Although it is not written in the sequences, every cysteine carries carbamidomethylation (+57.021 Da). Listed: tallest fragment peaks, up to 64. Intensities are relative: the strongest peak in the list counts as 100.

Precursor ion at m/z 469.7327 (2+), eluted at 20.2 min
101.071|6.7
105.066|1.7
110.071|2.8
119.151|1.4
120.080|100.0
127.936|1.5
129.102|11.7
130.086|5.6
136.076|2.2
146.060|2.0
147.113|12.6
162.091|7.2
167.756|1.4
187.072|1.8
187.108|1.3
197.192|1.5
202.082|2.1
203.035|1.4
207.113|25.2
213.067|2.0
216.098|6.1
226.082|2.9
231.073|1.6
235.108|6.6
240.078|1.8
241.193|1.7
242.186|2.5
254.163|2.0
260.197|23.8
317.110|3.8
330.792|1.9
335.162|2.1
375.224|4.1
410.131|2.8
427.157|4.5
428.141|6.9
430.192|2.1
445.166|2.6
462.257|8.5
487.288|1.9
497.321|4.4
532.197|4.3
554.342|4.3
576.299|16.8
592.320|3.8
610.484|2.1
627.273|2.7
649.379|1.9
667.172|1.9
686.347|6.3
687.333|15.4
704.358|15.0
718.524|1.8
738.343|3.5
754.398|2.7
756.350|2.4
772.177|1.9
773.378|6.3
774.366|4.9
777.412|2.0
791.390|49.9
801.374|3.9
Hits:
1. FSQNSDLK	0.99
PTMs: none; Share of listed intensity explained: 77%; Bonds covered: 7 of 7; Residues whose order the peaks leave open: none
Assignments:
147.113,y1
260.197,y2
375.224,y3
462.257,y4
576.299,y5
704.358,y6
791.390,y7
235.108,b2
129.102,y1-H2O
130.086,y1-NH3
242.186,y2-H2O
686.347,y6-H2O
687.333,y6-NH3
773.378,y7-H2O
774.366,y7-NH3
207.113,a2
202.082,NS internal
216.098,SQ internal
317.110,NSD internal
430.192,NSDL internal
445.166,QNSD internal
101.071,imm(Q)
120.080,imm(F)

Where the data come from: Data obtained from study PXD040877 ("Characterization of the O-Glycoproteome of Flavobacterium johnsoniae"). Sample: Flavobacterium johnsoniae UW101. Sample details: strain: UW101; extract: SDS-PAGE gel bands, trypsin digest. Digestion enzyme: trypsin. Measurements were performed with Orbitrap Fusion Lumos as the instrument.